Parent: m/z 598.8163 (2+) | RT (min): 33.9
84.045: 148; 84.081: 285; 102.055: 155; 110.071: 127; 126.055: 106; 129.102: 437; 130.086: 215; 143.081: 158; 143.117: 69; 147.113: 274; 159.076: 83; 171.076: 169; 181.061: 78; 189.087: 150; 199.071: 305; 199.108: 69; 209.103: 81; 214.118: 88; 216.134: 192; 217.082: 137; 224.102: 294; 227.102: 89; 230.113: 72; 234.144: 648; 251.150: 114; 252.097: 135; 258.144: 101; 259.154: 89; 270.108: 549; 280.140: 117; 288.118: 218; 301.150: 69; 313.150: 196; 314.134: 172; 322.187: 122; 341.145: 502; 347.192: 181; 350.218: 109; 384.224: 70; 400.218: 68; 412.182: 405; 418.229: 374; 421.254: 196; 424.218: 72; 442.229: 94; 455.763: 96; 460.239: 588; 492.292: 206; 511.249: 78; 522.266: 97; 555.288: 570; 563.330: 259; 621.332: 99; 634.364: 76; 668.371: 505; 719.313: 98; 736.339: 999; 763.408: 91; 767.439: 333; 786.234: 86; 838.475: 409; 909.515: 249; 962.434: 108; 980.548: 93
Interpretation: ESAAAVLHAAEK
Confidence: 99%
Mods: none | Elemental formula: C51H85N15O18 | Calculated monoisotopic mass: 1195.6197 Da | Precursor error: -1.4 ppm | Matched intensity: 61% | Backbone bonds with an ion: 9 of 11 | Protein match: Formimidoyltransferase-cyclodeaminase (FTCD, A0A671YZ77) | Location: 526-537 | Precursor neutral mass: 1195.618 Da | Stretches of unproven order: E1-S2, A10-E11
Assignments: 84.045 Imm-E-H2O; 84.081 Imm-K-NH3; 102.055 a1+; 110.071 Imm-H; 129.102 y1-H2O+; 130.086 y1-NH3+; 143.081 internal AA; 147.113 y1+; 159.076 internal SA; 189.087 a2+; 199.071 b2-H2O+; 209.103 internal HA; 214.118 internal AAA; 217.082 b2+; 230.113 internal SAA; 251.150 internal LH; 258.144 y2-H2O+; 270.108 b3-H2O+; 280.140 internal HAA; 288.118 b3+; 301.150 internal SAAA; 322.187 internal LHA; 341.145 b4-H2O+; 347.192 y3+; 350.218 internal VLH; 384.224 y7++; 400.218 y4-H2O+; 412.182 b5-H2O+; 418.229 y4+; 421.254 internal AVLH; 511.249 b6-H2O+; 555.288 y5+; 668.371 y6+; 767.439 y7+; 838.475 y8+; 909.515 y9+; 980.548 y10+

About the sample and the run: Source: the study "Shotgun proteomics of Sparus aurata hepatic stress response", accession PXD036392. Biological source: Sparus aurata. Sample conditions: material: liver; trial: net handling; time: 45 days. Peptides were produced with trypsin as the protease. The mass spectrometer used for acquisition was Q Exactive.